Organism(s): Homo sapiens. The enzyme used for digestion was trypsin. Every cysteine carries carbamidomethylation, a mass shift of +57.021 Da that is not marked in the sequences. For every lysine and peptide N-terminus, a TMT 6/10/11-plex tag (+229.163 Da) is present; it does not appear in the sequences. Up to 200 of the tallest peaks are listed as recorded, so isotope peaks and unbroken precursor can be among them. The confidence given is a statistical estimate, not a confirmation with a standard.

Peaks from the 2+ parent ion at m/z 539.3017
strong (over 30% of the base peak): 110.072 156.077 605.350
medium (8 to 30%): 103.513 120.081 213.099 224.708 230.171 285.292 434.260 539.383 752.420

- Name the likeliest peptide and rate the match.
  1. FLDFIGH 98%

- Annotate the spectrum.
  y1 +H: 156.08
y2 +G: 213.10
b3 +FLD: 605.35
b4 +F: 752.42
imm H: 110.07
imm F: 120.08
tag ion: 230.17

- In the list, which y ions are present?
  y1 and y2.